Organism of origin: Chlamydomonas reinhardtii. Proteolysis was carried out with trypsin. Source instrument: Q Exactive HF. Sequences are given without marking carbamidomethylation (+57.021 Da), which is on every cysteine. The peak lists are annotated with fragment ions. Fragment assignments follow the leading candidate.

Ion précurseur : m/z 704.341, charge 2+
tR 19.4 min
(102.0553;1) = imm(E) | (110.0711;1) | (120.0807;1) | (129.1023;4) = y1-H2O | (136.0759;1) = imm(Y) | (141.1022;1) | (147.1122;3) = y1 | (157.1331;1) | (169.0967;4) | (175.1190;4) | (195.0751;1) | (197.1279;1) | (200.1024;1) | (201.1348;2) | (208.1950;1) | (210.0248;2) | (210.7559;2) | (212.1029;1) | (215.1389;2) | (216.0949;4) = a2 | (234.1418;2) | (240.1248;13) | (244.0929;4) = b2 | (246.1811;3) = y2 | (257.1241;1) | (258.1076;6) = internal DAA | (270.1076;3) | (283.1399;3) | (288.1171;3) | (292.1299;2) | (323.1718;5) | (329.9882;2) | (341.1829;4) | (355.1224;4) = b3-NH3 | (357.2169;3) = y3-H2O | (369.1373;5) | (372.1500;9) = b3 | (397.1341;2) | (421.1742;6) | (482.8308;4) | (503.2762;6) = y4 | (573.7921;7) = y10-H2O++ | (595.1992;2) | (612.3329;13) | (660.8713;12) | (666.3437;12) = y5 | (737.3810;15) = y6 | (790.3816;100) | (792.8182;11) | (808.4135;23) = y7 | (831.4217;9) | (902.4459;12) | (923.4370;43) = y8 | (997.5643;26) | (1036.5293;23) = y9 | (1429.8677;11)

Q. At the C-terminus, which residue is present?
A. Lysine (K)

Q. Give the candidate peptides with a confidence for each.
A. NEQLDAAYQEVK - 99%

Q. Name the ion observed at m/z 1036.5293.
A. Identity of m/z 1036.5293: y9 - the last 9 residues (LDAAYQEVK), charge 1+.

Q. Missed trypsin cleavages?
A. No missed cleavages.